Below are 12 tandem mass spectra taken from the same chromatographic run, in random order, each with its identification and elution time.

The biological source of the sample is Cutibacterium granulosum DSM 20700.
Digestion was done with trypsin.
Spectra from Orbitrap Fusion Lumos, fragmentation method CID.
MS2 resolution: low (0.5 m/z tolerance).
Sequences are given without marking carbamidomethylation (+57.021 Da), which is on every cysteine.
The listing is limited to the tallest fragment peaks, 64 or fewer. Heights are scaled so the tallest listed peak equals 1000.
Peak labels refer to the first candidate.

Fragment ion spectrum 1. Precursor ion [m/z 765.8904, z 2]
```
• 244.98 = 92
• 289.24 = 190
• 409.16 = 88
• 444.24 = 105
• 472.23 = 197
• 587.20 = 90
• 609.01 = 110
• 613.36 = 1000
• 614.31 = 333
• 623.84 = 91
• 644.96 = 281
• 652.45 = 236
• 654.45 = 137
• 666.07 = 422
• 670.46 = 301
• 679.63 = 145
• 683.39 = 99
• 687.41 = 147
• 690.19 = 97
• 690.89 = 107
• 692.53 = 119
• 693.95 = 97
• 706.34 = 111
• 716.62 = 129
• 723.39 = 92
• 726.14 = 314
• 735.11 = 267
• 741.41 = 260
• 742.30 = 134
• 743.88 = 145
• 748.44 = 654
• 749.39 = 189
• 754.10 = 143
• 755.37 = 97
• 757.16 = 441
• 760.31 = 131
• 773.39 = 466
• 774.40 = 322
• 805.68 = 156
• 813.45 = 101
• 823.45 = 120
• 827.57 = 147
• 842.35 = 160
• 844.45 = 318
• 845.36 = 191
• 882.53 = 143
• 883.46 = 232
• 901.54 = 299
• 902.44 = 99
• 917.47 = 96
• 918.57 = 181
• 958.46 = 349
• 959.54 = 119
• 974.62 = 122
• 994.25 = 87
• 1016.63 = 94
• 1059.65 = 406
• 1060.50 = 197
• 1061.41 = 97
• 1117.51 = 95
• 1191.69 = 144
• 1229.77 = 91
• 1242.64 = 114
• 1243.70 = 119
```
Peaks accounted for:
289.24  y2
444.24  a5
472.23  b5
613.36  y5
614.31  y5 13C
666.07  y12++
687.41  b7
741.41  b8-NH3
742.30  b8-NH3 13C
755.37  y6-H2O
757.16  parent-H2O++
773.39  y6
844.45  y7
845.36  y7 13C
918.57  b9
958.46  y8
959.54  y8 13C
1059.65  y9
1060.50  y9 13C
1229.77  y11
1242.64  b12
Sequence: ISTGITNACPQVNR, probability 0.99
tR = 30.3 min

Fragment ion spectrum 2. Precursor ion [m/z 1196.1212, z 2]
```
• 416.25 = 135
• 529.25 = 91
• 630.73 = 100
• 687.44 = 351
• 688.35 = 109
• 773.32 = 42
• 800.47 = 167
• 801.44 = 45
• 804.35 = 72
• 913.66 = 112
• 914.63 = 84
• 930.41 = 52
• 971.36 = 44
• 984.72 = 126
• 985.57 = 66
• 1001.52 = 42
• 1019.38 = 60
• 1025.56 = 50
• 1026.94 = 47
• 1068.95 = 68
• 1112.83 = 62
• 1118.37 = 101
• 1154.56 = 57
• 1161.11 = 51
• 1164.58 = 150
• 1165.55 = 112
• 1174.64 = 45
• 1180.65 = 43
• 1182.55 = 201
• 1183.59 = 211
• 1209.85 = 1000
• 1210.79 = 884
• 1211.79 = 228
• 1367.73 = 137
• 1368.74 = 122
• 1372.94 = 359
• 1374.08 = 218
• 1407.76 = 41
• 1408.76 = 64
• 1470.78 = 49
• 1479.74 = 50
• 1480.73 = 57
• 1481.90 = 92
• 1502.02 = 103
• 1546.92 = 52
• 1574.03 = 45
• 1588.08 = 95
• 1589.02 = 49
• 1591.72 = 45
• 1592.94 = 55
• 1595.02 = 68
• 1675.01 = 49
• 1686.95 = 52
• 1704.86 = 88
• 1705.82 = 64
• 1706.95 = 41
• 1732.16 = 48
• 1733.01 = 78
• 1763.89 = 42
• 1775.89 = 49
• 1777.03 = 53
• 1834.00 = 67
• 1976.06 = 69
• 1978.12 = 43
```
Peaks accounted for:
416.25  y4 or a5
529.25  y5
630.73  y6
687.44  y7
688.35  y7 13C
800.47  y8
801.44  y8 13C
804.35  b9
913.66  y9
914.63  y9 13C
984.72  y10
985.57  y10 13C
1001.52  b11-H2O
1019.38  b11
1112.83  y12
1118.37  y23++
1154.56  a12
1164.58  b12-H2O
1182.55  b12
1209.85  y13
1210.79  y13 13C
1372.94  y14
1374.08  y14 13C
1407.76  b15
1588.08  y16
1589.02  y16 13C
1591.72  b17
1675.01  y17
1686.95  b18-H2O
1704.86  b18
1705.82  b18 13C
1732.16  y18
1976.06  b21
Sequence: GVVGMDTGSSQYPGAALLGTLGALR, probability 0.99
tR = 75.5 min

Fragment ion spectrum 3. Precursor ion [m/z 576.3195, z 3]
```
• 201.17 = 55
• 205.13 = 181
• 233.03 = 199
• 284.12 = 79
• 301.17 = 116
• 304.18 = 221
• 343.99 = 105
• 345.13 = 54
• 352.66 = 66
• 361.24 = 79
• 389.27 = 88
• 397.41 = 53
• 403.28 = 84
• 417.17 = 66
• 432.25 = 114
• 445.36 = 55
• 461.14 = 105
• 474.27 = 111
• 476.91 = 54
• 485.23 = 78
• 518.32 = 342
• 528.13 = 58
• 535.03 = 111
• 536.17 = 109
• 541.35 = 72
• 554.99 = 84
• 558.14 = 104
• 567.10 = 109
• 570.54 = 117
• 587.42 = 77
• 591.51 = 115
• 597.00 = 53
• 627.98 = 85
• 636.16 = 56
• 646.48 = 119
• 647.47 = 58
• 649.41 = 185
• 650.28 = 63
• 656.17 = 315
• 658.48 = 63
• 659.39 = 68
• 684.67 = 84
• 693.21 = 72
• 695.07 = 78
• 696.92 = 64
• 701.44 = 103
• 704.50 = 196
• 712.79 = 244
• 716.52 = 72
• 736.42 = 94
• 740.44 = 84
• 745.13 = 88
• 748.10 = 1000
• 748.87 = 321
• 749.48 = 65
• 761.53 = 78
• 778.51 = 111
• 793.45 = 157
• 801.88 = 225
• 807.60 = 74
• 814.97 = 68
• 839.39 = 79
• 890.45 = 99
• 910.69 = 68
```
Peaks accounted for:
205.13  a2
233.03  b2
304.18  b3
397.41  y6++
417.17  b4
461.14  y7++
518.32  b13+++ or a5
535.03  y8++
570.54  parent-H2O+++
591.51  y9++
656.17  y10++
659.39  b6
712.79  b12++ or y11++
748.10  y12++
793.45  y6
Sequence: TMALELFKPFVM[+15.9949]KR, probability 0.99
tR = 53.7 min

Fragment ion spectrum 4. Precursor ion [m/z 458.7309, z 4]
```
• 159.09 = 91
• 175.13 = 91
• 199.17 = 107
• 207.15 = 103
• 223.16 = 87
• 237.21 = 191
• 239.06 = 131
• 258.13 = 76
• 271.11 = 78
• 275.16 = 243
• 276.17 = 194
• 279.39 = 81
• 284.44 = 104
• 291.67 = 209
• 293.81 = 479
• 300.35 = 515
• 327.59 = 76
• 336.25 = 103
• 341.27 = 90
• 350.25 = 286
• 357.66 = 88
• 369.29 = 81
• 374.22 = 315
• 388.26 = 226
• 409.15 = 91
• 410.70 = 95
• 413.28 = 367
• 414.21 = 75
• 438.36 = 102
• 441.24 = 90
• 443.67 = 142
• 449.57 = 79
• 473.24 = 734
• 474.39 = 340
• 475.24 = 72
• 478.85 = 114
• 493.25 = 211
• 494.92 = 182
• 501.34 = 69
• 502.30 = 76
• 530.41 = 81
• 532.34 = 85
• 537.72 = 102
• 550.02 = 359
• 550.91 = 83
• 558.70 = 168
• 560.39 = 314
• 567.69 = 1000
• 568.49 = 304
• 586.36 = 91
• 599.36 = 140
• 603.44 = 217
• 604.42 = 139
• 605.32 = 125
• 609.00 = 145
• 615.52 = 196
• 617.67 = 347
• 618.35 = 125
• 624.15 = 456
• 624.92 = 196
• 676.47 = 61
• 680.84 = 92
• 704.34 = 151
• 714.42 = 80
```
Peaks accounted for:
159.09  immonium W
175.13  y1
237.21  b4++
239.06  b2
258.13  y2-H2O
293.81  b5++
300.35  y4++
336.25  b3
350.25  b6++
374.22  b10+++
413.28  y3
414.21  y3 13C
473.24  b4
478.85  b9++
560.39  b10++
567.69  y9++
586.36  b5
599.36  y4
617.67  b11++
624.15  y10++
Sequence: HTPHLLGEAYNWHTR, probability 0.99
tR = 32.3 min

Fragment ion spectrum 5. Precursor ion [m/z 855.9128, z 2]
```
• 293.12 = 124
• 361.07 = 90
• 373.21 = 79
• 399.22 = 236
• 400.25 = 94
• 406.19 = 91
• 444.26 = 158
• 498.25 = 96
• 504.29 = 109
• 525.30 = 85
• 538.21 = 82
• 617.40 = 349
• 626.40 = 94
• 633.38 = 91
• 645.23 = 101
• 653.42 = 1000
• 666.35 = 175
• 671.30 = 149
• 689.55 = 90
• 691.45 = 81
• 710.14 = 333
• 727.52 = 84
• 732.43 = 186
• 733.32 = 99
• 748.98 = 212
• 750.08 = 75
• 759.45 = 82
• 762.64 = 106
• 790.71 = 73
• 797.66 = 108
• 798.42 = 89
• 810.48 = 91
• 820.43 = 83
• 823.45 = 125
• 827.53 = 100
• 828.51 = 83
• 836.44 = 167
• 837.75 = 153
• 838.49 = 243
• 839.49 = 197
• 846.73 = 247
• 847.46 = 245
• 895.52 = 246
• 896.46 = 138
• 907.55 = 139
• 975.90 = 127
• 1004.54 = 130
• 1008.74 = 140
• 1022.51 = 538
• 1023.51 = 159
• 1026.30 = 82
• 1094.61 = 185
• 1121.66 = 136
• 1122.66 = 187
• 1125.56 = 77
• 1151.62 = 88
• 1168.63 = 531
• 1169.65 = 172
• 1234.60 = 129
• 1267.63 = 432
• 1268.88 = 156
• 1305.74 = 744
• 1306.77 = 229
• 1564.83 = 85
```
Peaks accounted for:
293.12  b2
406.19  b3
538.21  y4
653.42  y12++
666.35  y5
671.30  b6-H2O
689.55  b6
710.14  y13++
836.44  y7
907.55  y8
1004.54  y9-H2O
1022.51  y9
1023.51  y9 13C
1121.66  y10
1305.74  y12
1306.77  y12 13C
1564.83  y14-NH3
Sequence: EYIPSVDAGIQESM[+15.9949]R, probability 0.90
tR = 45.7 min

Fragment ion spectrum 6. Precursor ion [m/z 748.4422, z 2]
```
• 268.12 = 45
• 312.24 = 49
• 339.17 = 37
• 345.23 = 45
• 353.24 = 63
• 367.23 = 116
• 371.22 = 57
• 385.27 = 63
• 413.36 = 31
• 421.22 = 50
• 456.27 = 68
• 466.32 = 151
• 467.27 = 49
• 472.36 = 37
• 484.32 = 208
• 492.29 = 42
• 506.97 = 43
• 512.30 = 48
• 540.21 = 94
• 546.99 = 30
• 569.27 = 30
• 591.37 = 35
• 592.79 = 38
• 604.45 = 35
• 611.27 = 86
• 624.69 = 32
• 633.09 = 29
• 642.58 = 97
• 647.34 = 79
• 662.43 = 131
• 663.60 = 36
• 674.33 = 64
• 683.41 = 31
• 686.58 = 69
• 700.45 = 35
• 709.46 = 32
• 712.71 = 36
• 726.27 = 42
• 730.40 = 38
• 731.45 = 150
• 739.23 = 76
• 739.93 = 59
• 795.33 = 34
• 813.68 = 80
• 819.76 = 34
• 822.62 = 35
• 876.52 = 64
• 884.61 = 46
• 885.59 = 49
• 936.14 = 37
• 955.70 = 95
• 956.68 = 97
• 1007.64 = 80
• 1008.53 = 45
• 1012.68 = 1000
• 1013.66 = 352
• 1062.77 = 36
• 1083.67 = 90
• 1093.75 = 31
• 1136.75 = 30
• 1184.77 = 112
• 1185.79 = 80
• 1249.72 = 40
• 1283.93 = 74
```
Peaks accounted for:
312.24  b3
345.23  y3
413.36  b4
456.27  a5
466.32  b5-H2O
467.27  b5-H2O 13C
484.32  b5
506.97  y9++
642.58  y12++
674.33  y6
709.46  b7
822.62  b8
1012.68  y9
1013.66  y9 13C
1083.67  y10
1184.77  y11
1185.79  y11 13C
1283.93  y12
Sequence: IVVTAPQLTDIVAR, probability 0.90
tR = 60.1 min

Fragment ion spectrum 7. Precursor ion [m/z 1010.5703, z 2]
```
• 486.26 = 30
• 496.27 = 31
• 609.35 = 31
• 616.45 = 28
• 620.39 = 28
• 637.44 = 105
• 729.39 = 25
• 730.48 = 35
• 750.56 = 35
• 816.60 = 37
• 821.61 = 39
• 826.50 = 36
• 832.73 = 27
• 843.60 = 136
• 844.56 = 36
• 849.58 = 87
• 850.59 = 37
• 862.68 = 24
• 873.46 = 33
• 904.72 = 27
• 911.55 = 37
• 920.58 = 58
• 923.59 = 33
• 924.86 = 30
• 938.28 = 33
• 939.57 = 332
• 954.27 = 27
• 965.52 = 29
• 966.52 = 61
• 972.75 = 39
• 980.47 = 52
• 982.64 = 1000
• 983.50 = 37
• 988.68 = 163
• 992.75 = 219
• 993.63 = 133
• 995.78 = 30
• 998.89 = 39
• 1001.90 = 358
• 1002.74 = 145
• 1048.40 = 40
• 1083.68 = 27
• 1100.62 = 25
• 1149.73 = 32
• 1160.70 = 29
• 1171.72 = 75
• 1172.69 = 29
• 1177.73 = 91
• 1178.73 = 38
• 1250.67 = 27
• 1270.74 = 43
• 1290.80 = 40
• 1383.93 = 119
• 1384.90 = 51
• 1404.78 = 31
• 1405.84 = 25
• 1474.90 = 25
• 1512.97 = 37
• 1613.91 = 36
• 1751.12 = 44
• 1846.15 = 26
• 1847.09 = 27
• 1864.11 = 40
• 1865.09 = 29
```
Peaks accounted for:
486.26  y4-NH3
609.35  a5
616.45  y5
620.39  b5-NH3
637.44  b5
730.48  y6
750.56  b6
821.61  a7
826.50  y7-NH3
843.60  y7
844.56  y7 13C
849.58  b7
850.59  b7 13C
920.58  b8
972.75  y8
1001.90  parent-H2O++
1083.68  y9-NH3
1100.62  y9
1149.73  a10
1160.70  b10-NH3
1171.72  y10
1172.69  y10 13C
1177.73  b10
1178.73  b10 13C
1270.74  y11
1290.80  b11
1383.93  y12
1384.90  y12 13C
1404.78  b12
1405.84  b12 13C
1512.97  y13
1751.12  y15
1864.11  y16
1865.09  y16 13C
Sequence: RLHTELVAQELNLNITR, probability 0.99
tR = 48.4 min

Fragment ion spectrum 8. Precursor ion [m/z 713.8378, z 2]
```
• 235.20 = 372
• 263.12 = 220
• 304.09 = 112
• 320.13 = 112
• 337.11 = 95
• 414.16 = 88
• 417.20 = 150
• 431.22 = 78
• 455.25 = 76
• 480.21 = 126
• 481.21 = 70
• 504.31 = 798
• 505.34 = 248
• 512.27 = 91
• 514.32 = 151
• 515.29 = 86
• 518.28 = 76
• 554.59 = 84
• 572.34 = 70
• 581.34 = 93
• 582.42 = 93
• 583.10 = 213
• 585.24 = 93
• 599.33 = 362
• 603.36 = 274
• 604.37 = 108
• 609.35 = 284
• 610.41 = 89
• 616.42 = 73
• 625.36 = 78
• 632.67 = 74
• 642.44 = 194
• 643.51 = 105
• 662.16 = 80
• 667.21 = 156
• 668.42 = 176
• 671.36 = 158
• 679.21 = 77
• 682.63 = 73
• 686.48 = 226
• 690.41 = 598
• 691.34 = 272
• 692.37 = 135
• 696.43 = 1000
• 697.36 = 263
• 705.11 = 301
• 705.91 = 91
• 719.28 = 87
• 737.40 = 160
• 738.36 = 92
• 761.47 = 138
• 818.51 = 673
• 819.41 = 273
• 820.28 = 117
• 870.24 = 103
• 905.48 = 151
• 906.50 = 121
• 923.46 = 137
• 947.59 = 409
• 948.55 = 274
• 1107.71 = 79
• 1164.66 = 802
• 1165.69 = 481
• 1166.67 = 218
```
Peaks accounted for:
235.20  a2
263.12  b2
304.09  y2
320.13  b3
417.20  y3
480.21  b4
504.31  y4
505.34  y4 13C
554.59  y10++
581.34  a5
583.10  y11++
603.36  y5
604.37  y5 13C
609.35  b5
610.41  b5 13C
632.67  y12++
690.41  y6
691.34  y6 13C
705.11  parent-H2O++
719.28  b7-H2O
737.40  b7
738.36  b7 13C
761.47  y7
818.51  y8
819.41  y8 13C
905.48  b9-H2O
923.46  b9
947.59  y9
948.55  y9 13C
1107.71  y10
1164.66  y11
1165.69  y11 13C
Sequence: YVGCEGASVSIER, probability 0.99
tR = 31.3 min

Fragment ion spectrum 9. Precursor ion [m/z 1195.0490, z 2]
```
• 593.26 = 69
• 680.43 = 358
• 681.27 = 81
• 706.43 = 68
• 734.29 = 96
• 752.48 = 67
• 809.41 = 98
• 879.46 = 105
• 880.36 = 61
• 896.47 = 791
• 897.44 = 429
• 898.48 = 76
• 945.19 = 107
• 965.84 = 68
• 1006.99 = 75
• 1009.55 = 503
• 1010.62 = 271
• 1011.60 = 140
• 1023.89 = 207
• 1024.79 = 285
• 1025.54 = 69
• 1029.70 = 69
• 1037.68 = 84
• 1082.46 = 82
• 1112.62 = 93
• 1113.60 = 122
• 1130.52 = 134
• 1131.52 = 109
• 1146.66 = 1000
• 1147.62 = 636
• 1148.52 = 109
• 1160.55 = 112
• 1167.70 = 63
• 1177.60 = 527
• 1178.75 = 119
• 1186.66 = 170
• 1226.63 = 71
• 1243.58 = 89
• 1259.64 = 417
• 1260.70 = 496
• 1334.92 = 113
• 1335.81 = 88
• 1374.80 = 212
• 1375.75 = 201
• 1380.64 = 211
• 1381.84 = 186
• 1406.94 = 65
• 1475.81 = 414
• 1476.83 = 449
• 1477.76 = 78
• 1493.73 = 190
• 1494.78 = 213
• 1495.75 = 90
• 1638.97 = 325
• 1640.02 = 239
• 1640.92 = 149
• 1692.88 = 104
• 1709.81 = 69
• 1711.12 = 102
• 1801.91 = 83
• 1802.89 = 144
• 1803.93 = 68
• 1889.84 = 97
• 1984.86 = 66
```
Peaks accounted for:
593.26  y5
680.43  y6
681.27  y6 13C
734.29  b7-NH3
809.41  y7
879.46  y8-NH3
880.36  y8-NH3 13C
896.47  y8
897.44  y8 13C
945.19  y16++
1009.55  y9
1010.62  y9 13C
1112.62  b10-H2O
1113.60  b10-NH3
1130.52  b10
1131.52  b10 13C
1146.66  y10
1147.62  y10 13C
1226.63  b11-NH3
1243.58  b11
1259.64  y11
1374.80  y12
1375.75  y12 13C
1380.64  b12
1475.81  y13
1493.73  b13
1494.78  b13 13C
1638.97  y14
1640.02  y14 13C
1692.88  b15-NH3
1709.81  b15
1801.91  y15
1984.86  b18
Sequence: INDGTSYYTDIHLSESGMMVR, probability 0.99
tR = 55.6 min

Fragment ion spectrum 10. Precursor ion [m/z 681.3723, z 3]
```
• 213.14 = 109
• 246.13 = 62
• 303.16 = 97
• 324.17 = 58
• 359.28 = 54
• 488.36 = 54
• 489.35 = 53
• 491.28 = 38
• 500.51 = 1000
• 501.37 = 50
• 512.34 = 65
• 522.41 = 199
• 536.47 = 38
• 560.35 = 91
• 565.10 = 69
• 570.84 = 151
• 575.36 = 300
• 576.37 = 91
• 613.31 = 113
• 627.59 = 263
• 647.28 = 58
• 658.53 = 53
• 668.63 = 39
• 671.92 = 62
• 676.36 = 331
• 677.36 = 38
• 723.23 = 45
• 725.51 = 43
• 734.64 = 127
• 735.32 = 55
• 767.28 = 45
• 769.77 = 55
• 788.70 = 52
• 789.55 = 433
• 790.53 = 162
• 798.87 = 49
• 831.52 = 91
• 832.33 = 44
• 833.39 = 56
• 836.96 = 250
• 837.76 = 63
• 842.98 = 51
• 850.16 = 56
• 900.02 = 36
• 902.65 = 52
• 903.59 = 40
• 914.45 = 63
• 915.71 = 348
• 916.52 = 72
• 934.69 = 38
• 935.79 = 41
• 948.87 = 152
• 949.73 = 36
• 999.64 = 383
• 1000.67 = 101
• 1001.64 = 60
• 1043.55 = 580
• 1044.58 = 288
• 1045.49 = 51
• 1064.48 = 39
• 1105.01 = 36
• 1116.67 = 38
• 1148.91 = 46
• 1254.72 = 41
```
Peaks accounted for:
213.14  b2
246.13  y2
359.28  y3
488.36  y4
500.51  y9++
522.41  b10++
565.10  y10++
570.84  b11++
575.36  y5
576.37  y5 13C
627.59  b12++
676.36  y6
677.36  y6 13C
734.64  b14++
767.28  b8
789.55  y7
790.53  y7 13C
833.39  b16-H2O++
850.16  y16++
902.65  y8
914.45  b9
915.71  y17++
948.87  b18++
999.64  y9
1000.67  y9 13C
1043.55  b10
1044.58  b10 13C
Sequence: IVMAGHSAFEPLITSELVK, probability 0.99
tR = 60.1 min

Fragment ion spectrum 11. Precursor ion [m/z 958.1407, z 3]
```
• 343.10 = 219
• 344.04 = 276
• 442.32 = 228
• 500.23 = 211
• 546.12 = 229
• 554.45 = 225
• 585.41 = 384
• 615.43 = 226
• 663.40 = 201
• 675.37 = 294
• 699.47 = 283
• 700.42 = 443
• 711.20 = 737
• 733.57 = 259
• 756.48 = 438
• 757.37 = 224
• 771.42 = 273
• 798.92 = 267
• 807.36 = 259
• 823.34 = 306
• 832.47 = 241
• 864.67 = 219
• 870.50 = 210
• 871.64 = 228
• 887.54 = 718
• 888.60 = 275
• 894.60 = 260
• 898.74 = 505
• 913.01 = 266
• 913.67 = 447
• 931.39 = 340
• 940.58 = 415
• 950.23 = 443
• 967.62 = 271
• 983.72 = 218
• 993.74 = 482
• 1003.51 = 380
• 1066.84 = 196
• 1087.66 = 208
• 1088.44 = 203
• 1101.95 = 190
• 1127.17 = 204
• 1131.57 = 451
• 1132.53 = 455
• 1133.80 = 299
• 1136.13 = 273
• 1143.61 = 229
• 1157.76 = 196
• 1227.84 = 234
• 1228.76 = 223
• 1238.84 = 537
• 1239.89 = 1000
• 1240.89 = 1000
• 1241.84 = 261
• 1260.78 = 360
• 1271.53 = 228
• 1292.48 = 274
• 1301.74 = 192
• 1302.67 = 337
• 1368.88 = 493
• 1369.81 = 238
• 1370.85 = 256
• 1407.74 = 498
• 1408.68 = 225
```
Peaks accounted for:
442.32  y4
585.41  b5
699.47  y6
700.42  b6
733.57  b13++
756.48  y7
757.37  y7 13C
807.36  b14++
823.34  y14++
870.50  y8-NH3
871.64  b15++
887.54  y8
888.60  y8 13C
993.74  b17++
1131.57  y10
1227.84  b11
1228.76  b11 13C
1260.78  y11
1407.74  y12
1408.68  y12 13C
Sequence: RITVDDVVEAEHTFEMLMGQEVAPR, probability 0.99
tR = 75.9 min

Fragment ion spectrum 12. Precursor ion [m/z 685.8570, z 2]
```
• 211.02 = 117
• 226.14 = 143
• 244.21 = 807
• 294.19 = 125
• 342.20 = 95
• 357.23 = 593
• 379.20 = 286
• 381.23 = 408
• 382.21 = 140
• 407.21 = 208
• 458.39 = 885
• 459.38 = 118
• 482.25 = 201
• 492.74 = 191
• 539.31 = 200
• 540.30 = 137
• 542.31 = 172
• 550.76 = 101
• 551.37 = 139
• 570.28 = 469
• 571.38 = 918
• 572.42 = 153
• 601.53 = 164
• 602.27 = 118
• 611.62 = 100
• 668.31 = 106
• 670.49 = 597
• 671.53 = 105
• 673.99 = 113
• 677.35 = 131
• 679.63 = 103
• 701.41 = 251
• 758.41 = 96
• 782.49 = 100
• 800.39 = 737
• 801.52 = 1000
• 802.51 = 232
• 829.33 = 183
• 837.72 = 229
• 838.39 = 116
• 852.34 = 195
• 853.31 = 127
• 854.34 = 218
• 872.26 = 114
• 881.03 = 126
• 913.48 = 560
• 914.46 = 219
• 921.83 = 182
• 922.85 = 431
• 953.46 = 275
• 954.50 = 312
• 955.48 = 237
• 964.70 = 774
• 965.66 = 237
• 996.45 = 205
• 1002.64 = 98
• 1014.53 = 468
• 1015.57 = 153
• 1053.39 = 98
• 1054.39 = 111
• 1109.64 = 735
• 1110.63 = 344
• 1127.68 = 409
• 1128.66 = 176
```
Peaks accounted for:
226.14  b3-H2O
244.21  y2
357.23  y3
379.20  a4
407.21  b4
458.39  y4
459.38  y4 13C
542.31  a5
570.28  b5
571.38  y5
572.42  y5 13C
670.49  y6
671.53  y6 13C
701.41  b6
800.39  b7
801.52  y7
802.51  y7 13C
913.48  b8
914.46  b8 13C
964.70  y8
965.66  y8 13C
996.45  b9-H2O
1014.53  b9
1015.57  b9 13C
1109.64  b10-H2O
1110.63  b10-H2O 13C
1127.68  y9
1128.66  y9 13C
Sequence: AGDYYMVITIPK, probability 0.99
tR = 60.4 min